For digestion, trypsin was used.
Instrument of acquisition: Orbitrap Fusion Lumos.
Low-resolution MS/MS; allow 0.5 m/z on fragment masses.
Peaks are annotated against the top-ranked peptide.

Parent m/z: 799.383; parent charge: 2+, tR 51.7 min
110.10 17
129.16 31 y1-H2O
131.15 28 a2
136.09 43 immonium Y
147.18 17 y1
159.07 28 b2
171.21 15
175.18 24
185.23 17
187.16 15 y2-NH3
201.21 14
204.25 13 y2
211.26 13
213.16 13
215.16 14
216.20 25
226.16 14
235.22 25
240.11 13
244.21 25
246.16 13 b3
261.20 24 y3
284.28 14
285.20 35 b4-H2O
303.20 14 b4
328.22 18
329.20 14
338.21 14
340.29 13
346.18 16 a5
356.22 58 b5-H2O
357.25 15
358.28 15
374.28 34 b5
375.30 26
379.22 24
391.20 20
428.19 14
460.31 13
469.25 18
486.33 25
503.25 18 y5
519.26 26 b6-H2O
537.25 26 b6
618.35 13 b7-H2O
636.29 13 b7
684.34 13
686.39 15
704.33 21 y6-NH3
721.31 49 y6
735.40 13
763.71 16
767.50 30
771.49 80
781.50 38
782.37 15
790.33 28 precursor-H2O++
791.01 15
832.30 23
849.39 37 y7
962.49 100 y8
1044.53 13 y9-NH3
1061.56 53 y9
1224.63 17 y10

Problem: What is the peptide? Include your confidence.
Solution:
1. SASGAYVLQW(diox)QNGGK - highly likely

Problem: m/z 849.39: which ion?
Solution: Ion y7 is the peak at m/z 849.39: the last 7 residues (QWQNGGK), charge 1+.

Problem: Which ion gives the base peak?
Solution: Peak m/z 962.49 -> y8: the last 8 residues (LQWQNGGK), charge 1+.

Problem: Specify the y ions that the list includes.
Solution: y1, y2, y3, y5, y6, y7, y8, y9 and y10.